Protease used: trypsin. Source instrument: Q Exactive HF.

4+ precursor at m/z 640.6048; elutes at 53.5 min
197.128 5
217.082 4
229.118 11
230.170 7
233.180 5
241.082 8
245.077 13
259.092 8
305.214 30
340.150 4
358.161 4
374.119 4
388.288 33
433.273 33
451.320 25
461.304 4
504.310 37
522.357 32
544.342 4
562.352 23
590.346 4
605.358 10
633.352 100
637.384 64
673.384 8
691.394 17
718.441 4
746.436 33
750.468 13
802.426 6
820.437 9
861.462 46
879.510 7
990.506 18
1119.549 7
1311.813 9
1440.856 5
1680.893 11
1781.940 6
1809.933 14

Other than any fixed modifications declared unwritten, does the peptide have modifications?
Yes, list a TMTpro tag on the N-terminus, a TMTpro tag on K9 and a TMTpro tag on K14.

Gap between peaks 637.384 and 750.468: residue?
Delta = 113.084; match: leucine or isoleucine (L/I) (residue mass 113.084).

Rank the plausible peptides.
[TMTpro]-QAELDEEEK[TMTpro]EIDAK[TMTpro]
Match probability: 99%

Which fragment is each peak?
m/z 451.320: y1+ +K[TMTpro]
m/z 522.357: y2+ +A
m/z 637.384: y3+ +D
m/z 750.468: y4+ +I
m/z 879.510: y5+ +E
m/z 1311.813: y6+ +K[TMTpro]
m/z 1440.856: y7+ +E
m/z 433.273: b1+ +[TMTpro]-Q
m/z 504.310: b2+ +A
m/z 633.352: b3+ +E
m/z 746.436: b4+ +L
m/z 861.462: b5+ +D
m/z 990.506: b6+ +E
m/z 1119.549: b7+ +E
m/z 1680.893: b9+ +EK[TMTpro]
m/z 1809.933: b10+ +E
m/z 605.358: a3+
m/z 718.441: a4+
m/z 1781.940: a10+
m/z 217.082: internal DE-CO
m/z 229.118: internal LD
m/z 241.082: internal EE-H2O
m/z 245.077: internal DE
m/z 259.092: internal EE
m/z 340.150: internal ELD-H2O
m/z 358.161: internal ELD
m/z 374.119: internal DEE
m/z 544.342: internal EK[TMTpro]-H2O
m/z 562.352: internal EK[TMTpro]
m/z 673.384: internal EEK[TMTpro]-H2O
m/z 691.394: internal EEK[TMTpro]
m/z 820.437: internal EEEK[TMTpro]
m/z 305.214: intact tag

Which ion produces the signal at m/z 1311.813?
The ion y6+ gives the peak at m/z 1311.813; it corresponds to the last 6 residues (KEIDAK), charge 1+.